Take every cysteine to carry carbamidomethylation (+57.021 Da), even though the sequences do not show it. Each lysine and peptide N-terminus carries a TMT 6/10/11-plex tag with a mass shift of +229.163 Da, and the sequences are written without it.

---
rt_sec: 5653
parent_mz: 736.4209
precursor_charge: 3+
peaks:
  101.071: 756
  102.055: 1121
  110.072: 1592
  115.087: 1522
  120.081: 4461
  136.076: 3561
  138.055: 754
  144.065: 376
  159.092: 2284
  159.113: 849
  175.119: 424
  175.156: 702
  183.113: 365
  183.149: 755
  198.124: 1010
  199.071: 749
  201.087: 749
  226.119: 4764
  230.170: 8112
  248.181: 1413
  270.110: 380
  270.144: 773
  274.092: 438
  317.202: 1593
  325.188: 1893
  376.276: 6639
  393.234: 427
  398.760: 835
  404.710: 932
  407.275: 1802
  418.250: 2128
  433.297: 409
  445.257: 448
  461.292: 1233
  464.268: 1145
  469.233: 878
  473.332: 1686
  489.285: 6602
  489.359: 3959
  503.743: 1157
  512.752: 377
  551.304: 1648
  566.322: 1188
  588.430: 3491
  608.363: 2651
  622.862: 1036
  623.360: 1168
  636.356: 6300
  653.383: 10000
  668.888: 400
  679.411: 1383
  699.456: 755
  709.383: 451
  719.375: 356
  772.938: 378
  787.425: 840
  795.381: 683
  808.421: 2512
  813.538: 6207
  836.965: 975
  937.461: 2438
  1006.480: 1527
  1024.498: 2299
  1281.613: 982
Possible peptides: {"YASWAESVTGLPQVIK": "very strong, 99%"}
Chemical formula: C97[13C]8H165N21[15N]2O28; Monoisotopic mass: 2206.2403 Da; Precursor error: +0.2 ppm; Intensity explained: 45%; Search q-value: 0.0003; From protein: Complement component C7 (C7, A0ABI7YWA4); Species: Felis catus; Order not shown by the fragments: W4-A5, V8-G10, P12-Q13
Ion assignments: tag ion at 230.170, y1 at 376.276, y5 at 813.538, y2 at 489.359, imm Y at 136.076, y3 at 588.430, b5 at 808.421, b6 at 937.461, b7 at 1024.498, imm W at 159.092, PQV internal at 325.188, y5(2+) at 407.275, b3 at 551.304, b7-H2O at 1006.480, b2 at 464.268, imm E at 102.055, b10 at 1281.613, y5-NH3(2+) at 398.760, imm Q at 101.071, y4-NH3 at 699.456, b1 at 393.234, b4-H2O at 719.375

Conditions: The sample material stems from Felis catus. Sample conditions: material: serum. The digestion used trypsin. Mass spectrometer: Q Exactive.